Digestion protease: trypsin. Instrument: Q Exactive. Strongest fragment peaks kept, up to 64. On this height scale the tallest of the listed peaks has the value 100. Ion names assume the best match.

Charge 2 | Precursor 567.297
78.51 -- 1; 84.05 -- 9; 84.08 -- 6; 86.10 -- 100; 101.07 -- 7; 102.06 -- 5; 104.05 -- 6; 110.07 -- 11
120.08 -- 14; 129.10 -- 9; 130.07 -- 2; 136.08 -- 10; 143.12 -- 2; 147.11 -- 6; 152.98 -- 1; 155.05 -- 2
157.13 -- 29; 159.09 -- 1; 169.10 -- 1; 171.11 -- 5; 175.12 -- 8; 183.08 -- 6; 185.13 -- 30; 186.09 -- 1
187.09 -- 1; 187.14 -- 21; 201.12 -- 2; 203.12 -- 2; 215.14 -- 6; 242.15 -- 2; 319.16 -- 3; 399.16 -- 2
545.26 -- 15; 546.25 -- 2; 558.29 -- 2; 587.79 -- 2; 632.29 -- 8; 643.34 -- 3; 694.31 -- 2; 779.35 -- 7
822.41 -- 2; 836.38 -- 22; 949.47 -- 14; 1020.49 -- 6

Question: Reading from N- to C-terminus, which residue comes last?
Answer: Lysine, written K.

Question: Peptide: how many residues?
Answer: Its length is 11 residues.

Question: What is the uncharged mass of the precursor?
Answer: 1132.579 Da, where the mass equals 2 times (m/z − 1.00728).

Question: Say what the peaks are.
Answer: 84.05 Imm-E-H2O, 84.08 Imm-K-NH3, 86.10 Imm-L/I, 102.06 Imm-E, 120.08 Imm-F, 129.10 y1-H2O, 143.12 internal LG-CO, 147.11 y1, 157.13 a2, 171.11 internal LG, 185.13 b2, 242.15 internal ALG, 319.16 y3, 545.26 y5, 558.29 precursor-H2O^2, 632.29 y6, 779.35 y7, 836.38 y8, 949.47 y9, 1020.49 y10

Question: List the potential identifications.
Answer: IALGFSPEGDK
P(correct): 99%
Alternative assignments: -

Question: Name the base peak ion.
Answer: m/z 86.10 is due to Imm-L/I, that is, the immonium ion of leucine or isoleucine.

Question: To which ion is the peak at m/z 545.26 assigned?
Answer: That peak, m/z 545.26, is y5: the last 5 residues (PEGDK), charge 1+.